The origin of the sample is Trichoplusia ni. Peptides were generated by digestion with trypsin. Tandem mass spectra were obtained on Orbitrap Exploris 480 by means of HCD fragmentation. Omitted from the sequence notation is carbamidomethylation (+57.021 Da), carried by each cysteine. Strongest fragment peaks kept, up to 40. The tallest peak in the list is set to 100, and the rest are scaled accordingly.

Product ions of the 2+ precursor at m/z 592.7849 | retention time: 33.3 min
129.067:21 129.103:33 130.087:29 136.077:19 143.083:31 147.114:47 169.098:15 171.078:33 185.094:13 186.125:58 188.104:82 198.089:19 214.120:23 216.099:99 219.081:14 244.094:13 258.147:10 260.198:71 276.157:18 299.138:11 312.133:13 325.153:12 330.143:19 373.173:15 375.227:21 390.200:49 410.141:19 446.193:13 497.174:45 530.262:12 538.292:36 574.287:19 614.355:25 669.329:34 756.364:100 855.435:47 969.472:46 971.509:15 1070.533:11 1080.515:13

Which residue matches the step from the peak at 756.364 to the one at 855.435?
Peak-to-peak difference 99.071; matches valine (V), residue mass 99.068.

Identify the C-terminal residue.
The residue is lysine (K).

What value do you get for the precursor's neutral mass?
It is 1183.555 Da, since (m/z − 1.00728) × 2 gives that value.

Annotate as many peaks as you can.
y1-H2O	129.103
y1-NH3	130.087
Imm-Y	136.077
y1	147.114
internal NV-CO	186.125
a2	188.104
b2-H2O	198.089
internal NV	214.120
b2	216.099
internal SM	219.081
y2	260.198
b3-H2O	312.133
b3	330.143
y3	375.227
internal MYD	410.141
internal SMYD	497.174
y4	538.292
y5	669.329
y6	756.364
y7	855.435
y8	969.472
y9	1070.533

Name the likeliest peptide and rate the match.
NTNVSMYDIK
ID confidence: high, 99%
Other candidates: none in contention

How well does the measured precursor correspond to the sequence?
That is an error of +0.8 ppm, since the calculated m/z is 592.7844.